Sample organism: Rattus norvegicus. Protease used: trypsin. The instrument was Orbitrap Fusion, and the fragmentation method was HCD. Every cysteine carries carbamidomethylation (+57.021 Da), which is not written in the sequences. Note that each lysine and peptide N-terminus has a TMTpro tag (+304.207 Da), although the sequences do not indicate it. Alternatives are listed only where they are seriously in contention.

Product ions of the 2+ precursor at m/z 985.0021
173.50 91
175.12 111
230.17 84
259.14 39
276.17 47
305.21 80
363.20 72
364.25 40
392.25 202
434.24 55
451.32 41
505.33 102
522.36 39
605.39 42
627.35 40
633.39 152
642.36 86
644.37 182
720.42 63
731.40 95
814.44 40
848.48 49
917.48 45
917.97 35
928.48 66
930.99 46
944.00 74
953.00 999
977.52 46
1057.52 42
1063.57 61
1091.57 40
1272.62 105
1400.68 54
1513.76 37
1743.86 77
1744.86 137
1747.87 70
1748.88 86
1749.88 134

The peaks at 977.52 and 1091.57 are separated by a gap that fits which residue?
The peaks are 114.05 apart, matching asparagine (N) with residue mass 114.04.

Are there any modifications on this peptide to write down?
Yes. To report: oxidation on M8.

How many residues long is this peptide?
15 residues.

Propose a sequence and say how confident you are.
SLQSQENM(ox)SPLASTR 0.99

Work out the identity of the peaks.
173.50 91 unassigned
175.12 111 y1
230.17 84 unassigned
259.14 39 y2-NH3
276.17 47 y2
305.21 80 tag ion
363.20 72 y3
364.25 40 a1
392.25 202 b1
434.24 55 y4
451.32 41 unassigned
505.33 102 b2
522.36 39 unassigned
605.39 42 a3
627.35 40 y6-NH3
633.39 152 b3
642.36 86 unassigned
644.37 182 y6
720.42 63 b4
731.40 95 y7
814.44 40 y8-CH4SO
848.48 49 b5
917.48 45 unassigned
917.97 35 unassigned
928.48 66 y9-CH4SO
930.99 46 unassigned
944.00 74 unassigned
953.00 999 prec-CH4SO(2+)
977.52 46 b6
1057.52 42 y10-CH4SO
1063.57 61 a7
1091.57 40 b7
1272.62 105 y12-CH4SO
1400.68 54 y13-CH4SO
1513.76 37 y14-CH4SO
1743.86 77 unassigned
1744.86 137 unassigned
1747.87 70 unassigned
1748.88 86 unassigned
1749.88 134 unassigned